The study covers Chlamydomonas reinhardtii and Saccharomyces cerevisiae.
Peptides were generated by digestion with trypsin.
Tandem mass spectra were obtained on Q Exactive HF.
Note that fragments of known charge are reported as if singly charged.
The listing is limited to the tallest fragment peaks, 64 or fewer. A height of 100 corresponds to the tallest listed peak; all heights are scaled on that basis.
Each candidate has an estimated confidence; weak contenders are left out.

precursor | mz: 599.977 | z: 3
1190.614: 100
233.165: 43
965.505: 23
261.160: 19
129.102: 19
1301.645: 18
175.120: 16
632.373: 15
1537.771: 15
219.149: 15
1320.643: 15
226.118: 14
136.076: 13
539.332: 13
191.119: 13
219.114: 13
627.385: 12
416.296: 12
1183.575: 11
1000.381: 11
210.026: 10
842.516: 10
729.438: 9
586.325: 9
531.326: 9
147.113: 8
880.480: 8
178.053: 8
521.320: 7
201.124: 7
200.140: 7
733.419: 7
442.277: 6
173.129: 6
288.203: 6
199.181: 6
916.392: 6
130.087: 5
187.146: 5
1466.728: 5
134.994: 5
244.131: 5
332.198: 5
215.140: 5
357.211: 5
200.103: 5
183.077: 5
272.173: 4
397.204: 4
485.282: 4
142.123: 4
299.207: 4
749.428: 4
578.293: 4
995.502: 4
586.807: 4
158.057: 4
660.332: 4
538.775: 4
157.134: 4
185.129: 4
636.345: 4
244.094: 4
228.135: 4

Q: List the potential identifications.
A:
* FLAFEPQSEIDRFAK (firm, 99%)

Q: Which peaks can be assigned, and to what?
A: 129.102 y1-H2O; 130.087 y1-NH3; 147.113 y1; 157.134 LA-CO internal; 185.129 LA internal; 191.119 AF-CO internal; 200.140 y2-H2O; 201.124 y2-NH3; 219.114 AF internal; 226.118 PQ internal; 233.165 a2; 261.160 b2; 332.198 b3; 521.320 y4; 538.775 y9-NH3^2; 586.807 y10-H2O^2; 636.345 y5; 660.332 y11^2; 749.428 y6; 965.505 y8; 1190.614 y10; 1301.645 y11-H2O; 1466.728 y12; 1537.771 y13